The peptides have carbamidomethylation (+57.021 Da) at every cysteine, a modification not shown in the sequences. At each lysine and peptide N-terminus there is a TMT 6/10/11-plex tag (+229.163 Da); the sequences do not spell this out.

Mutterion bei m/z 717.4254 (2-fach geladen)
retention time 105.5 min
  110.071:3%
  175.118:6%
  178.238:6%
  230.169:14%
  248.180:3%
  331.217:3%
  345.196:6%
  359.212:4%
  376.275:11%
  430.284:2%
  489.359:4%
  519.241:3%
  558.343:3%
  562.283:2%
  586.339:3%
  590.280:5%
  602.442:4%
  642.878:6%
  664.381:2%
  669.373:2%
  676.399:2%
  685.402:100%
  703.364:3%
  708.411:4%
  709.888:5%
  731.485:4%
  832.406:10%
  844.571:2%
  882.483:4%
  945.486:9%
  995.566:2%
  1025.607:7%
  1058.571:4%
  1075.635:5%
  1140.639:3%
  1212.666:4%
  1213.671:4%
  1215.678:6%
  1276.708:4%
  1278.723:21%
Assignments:
* 376.275 = y_1 +K
* 489.359 = y_2 +I
* 602.442 = y_3 +I
* 731.485 = y_4 +E
* 844.571 = y_5 +L
* 1075.635 = y_7 +CA
* 359.212 = b_1 +E
* 519.241 = b_2 +C
* 590.280 = b_3 +A
* 703.364 = b_4 +L
* 832.406 = b_5 +E
* 945.486 = b_6 +I
* 1058.571 = b_7 +I
* 331.217 = a_1
* 562.283 = a_3
* 230.169 = tag ion
Likeliest peptide: ECALEIIK
Chance of being right: 99%
Mods: only the fixed ones | Monoisotopic mass: 1432.8365 Da | Precursor error: -0.2 ppm | Explained intensity: 30% | Cleavages seen: 7 of 7 | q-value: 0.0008 | Protein: 11-beta-hydroxysteroid dehydrogenase 1 (HSD11B1, A0ABI7W8E6) | Protein positions: 240-247 | Species: Felis catus | Neutral mass: 1432.836 Da | Termini: one end was not made by the enzyme

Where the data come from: This sample is of Felis catus origin. Recorded for this sample: material: kidney cortex. Digest: trypsin. The instrument in this experiment was Orbitrap Fusion Lumos.